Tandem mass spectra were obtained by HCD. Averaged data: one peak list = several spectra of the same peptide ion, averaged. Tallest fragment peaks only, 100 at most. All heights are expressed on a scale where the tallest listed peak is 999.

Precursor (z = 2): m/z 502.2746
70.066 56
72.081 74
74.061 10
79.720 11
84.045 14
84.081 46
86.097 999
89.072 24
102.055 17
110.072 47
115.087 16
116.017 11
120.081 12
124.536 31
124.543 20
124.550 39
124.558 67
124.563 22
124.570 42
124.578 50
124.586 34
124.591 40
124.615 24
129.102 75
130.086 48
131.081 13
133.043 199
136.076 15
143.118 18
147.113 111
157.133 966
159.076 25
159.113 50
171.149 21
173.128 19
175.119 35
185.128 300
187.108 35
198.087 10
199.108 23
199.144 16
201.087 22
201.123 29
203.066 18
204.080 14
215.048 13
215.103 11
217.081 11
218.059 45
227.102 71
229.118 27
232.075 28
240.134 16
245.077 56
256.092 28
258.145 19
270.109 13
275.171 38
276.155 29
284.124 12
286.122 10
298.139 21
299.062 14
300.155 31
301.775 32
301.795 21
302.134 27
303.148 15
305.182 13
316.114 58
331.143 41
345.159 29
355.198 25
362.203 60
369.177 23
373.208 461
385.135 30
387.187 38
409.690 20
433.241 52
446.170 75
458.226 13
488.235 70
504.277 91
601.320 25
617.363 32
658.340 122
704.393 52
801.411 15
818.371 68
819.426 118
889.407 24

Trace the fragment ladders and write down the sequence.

The precursor is at m/z 502.2746, its charge is 2+, and its neutral mass is 1002.535 Da.

y ladder (C-terminus first), start = water + proton (19.018):
y1 147.113: +128.095 = K
y(n) 275.171: +128.058 = perhaps Q, or A + G (order unknown)
y(n) 362.203: +87.032 = S
y(n) 433.241: +71.038 = A
y(n) 504.277: +71.036 = A
y(n) 617.363: +113.086 = L/I
y(n) 704.393: +87.030 = S
y(n) 819.426: +115.033 = D
The whole peptide (MH+) lies 184.12 above the last y ion, matching perhaps A + L/I (order unknown)

b ions read from the N-terminal end; the starting point is a proton (1.007):
b2 185.128: +184.121 = perhaps A + L/I (order unknown)
b3 300.155: +115.027 = D
b4 387.187: +87.032 = S

From these steps alone: (184.121 Da)DSLAAS(128.058 Da)K. I and L are not distinguished.

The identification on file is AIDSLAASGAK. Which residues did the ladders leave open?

184.121 Da is AI, whose residues add up to 184.121.
128.058 Da is GA, whose residues add up to 128.059.
Peptide mass: 1002.535 Da (calculated).

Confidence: confident, 99%
Peak annotations:
* 86.097 = immonium L/I
* 157.133 = a2
* 185.128 = b2
* 819.426 = y9
* 147.113 = y1
* 504.277 = y6
* 129.102 = y1-H2O
* 362.203 = y4
* 704.393 = y8
* 433.241 = y5
* 130.086 = y1-NH3
* 84.081 = immonium K-NH3
* 387.187 = b4
* 275.171 = y3
* 617.363 = y7
* 300.155 = b3
* 201.123 = y2-NH3
* 229.118 = int ID
* 159.076 = int AS
* 369.177 = b4-H2O
* 258.145 = y3-NH3
* 203.066 = int DS
* 801.411 = y9-H2O
* 131.081 = int AS-CO